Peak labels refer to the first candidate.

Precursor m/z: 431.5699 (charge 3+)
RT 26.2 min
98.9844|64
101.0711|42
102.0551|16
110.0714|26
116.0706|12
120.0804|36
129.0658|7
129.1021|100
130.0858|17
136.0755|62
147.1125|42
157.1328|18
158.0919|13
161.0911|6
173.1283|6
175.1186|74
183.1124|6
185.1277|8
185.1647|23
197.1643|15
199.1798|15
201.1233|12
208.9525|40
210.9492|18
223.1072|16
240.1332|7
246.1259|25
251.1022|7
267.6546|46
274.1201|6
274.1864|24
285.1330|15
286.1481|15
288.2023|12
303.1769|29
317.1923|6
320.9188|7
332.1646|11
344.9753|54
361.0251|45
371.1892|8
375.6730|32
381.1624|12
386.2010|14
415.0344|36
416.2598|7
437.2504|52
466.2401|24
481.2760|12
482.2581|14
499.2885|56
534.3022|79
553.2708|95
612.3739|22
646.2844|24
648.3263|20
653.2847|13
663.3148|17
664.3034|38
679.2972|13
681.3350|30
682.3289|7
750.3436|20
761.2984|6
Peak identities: 175.1186 y1 +R; 303.1769 y2 +Q; 466.2401 y3 +Y; 553.2708 y4 +S; 681.3350 y5 +Q; 386.2010 b3 +KQE; 499.2885 b4 +L; 612.3739 b5 +L; 158.0919 y1-NH3; 286.1481 y2-NH3; 663.3148 y5-H2O; 664.3034 y5-NH3; 332.1646 y5-H2O^2; 240.1332 b2-NH3; 120.0804 b2-H2O^2; 481.2760 b4-H2O; 482.2581 b4-NH3; 371.1892 internal QEL; 101.0711 imm(Q); 102.0551 imm(E); 136.0755 imm(Y)
Call: KQELLQSYQR (99%)
PTMs: none | Elemental formula: C56H93N17O18 | Calculated monoisotopic mass: 1291.6884 Da | Explained intensity: 38% | Protein match: Ribosomal protein L19 (100122206, A0A7M7QWL6) | Measured neutral mass: 1291.688 Da

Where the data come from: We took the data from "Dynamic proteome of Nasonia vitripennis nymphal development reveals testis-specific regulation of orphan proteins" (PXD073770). Source organism: Nasonia vitripennis. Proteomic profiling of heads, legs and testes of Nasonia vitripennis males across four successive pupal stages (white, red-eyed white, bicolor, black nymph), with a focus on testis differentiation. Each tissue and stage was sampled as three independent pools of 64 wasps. The digestion used trypsin. Spectra were acquired on Q Exactive HF.